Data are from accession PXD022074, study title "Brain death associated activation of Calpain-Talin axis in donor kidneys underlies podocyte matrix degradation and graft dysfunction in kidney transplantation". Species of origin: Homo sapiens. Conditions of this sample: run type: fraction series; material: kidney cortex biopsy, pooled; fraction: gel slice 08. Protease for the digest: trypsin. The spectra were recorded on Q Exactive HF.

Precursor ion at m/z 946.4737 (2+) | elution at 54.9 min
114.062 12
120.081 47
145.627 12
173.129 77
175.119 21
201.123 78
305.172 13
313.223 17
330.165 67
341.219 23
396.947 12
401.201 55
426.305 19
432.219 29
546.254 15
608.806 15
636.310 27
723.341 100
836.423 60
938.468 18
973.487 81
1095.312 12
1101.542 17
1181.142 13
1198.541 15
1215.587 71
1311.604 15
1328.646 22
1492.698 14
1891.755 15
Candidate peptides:
1) SLEAYLNQHLSGFGAER (prob. 99%)
Modified residues: none | Molecular formula: C83H126N24O27 | Calculated mass: 1890.9224 Da | Precursor mass error: +5.5 ppm | Backbone bonds with an ion: 11 of 16 | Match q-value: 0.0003 | Order taken from the database: S1-L2, Y5-L6, G12-F13, G14-E16
Peak assignments: F immonium at 120.081, a2 at 173.129, y1 at 175.119, b2 at 201.123, b3 at 330.165, b4 at 401.201, y4 at 432.219, b5-H2O at 546.254, y6 at 636.310, y7 at 723.341, y8 at 836.423, y9 at 973.487, y10 at 1101.542, y11 at 1215.587